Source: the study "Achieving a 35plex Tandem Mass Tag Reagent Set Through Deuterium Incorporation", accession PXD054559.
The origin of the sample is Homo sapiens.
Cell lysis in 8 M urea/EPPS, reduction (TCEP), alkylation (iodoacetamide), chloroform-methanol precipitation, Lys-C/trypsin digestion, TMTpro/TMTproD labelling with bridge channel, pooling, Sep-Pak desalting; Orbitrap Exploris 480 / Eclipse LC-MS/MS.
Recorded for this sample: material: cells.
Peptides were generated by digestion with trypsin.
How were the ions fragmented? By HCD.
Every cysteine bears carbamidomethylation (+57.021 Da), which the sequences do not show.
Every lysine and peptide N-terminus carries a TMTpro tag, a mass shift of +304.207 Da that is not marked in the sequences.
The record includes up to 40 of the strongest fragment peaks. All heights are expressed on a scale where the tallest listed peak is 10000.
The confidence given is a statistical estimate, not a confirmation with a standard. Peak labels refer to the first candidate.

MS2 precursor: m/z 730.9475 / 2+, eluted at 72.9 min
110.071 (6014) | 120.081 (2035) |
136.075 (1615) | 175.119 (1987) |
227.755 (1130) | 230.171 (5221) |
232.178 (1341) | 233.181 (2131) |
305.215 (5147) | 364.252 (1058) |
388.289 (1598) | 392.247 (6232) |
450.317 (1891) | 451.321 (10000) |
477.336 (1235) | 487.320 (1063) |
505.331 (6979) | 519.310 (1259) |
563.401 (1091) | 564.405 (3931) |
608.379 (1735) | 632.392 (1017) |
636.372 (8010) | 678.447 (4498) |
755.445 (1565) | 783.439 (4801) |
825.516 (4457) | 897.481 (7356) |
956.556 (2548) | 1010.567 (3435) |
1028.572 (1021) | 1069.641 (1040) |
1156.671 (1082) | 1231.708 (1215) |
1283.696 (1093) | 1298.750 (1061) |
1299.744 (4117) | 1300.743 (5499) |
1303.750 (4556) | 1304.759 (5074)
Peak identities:
451.321	y1
564.405	y2
678.447	y3
825.516	y4
956.556	y5
1069.641	y6
392.247	b1
505.331	b2
636.372	b3
783.439	b4
897.481	b5
1010.567	b6
487.320	b2-H2O
364.252	a1
477.336	a2
608.379	a3
755.445	a4
120.081	immonium F
305.215	tag ion
Peptide call: SIMFNLK (prob. 45%); or SLMFNLK (prob. 45%)
Leucine and isoleucine cannot be told apart here.